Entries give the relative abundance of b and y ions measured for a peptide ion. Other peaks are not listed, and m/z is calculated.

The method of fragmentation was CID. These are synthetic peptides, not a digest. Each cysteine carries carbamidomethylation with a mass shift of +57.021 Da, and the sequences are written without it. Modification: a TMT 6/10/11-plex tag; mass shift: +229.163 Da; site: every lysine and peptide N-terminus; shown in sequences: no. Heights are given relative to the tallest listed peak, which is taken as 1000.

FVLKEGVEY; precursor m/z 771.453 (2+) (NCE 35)
377.239 100 b1
473.828 110 b4(2+)
476.307 100 b2
477.261 20 y6(2+)
538.349 340 b5(2+)
566.860 310 b6(2+)
589.391 70 b3
616.394 320 b7(2+)
680.916 1000 b8(2+)
946.649 30 b4
953.514 90 y6
1066.598 120 y7
1075.692 20 b5
1132.713 10 b6
1165.667 110 y8
1231.781 20 b7

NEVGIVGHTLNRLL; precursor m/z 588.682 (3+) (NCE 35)
245.186 31 y2
314.711 16 y5(2+)
344.213 31 b1
365.235 47 y6(2+)
401.287 78 y3
433.764 422 y7(2+)
462.275 219 y8(2+)
473.256 266 b2
511.809 266 y9(2+)
515.330 250 y4
518.293 547 b8(2+)
568.817 500 b9(2+)
572.324 328 b3
596.862 31 y11(2+)
625.359 109 b10(2+)
628.414 765 y5
629.346 828 b4
646.396 109 y12(2+)
682.380 109 b11(2+)
710.917 62 y13(2+)
729.462 1000 y6
742.430 1000 b5
760.431 62 b12(2+)
816.973 109 b13(2+)
841.498 547 b6
866.521 250 y7
898.520 625 b7
923.542 469 y8
1022.611 109 y9

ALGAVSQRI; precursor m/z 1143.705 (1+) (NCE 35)
414.291 160 b2
416.262 40 y3
471.313 240 b3
503.294 50 y4
542.350 700 b4
602.362 30 y5
641.418 740 b5
673.399 30 y6
728.450 300 b6
730.421 120 y7
843.505 90 y8
856.509 450 b7
1012.610 1000 b8

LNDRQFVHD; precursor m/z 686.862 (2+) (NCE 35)
271.104 90 y2
343.254 20 b1
370.172 20 y3
428.746 10 b5(2+)
457.297 20 b2
502.280 30 b6(2+)
515.739 30 y8(2+)
517.241 30 y4
551.814 60 b7(2+)
572.324 220 b3
620.343 1000 b8(2+)
645.299 60 y5
728.425 30 b4
801.400 190 y6
856.484 20 b5
916.427 30 y7
1003.552 20 b6
1030.470 30 y8
1102.621 90 b7

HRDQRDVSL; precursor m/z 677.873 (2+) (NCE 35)
367.229 20 b1
433.229 70 y4
461.762 180 b5(2+)
519.276 660 b6(2+)
523.330 70 b2
568.810 80 b7(2+)
589.330 20 y5
612.326 220 b8(2+)
638.357 1000 b3
717.389 750 y6
766.416 30 b4
832.416 80 y7

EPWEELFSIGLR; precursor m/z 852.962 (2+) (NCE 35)
345.224 20 y3
359.213 360 b1
456.266 30 b2
458.309 10 y4
467.771 30 y8(2+)
532.293 10 y9(2+)
545.341 140 y5
642.345 690 b3
673.859 70 y11(2+)
692.409 70 y6
771.387 140 b4
805.493 210 y7
900.430 160 b5
934.536 250 y8
1013.514 120 b6
1063.578 110 y9
1160.583 120 b7
1247.615 60 b8
1249.658 60 y10
1346.710 1000 y11
1360.699 30 b9
1417.720 40 b10
1530.804 60 b11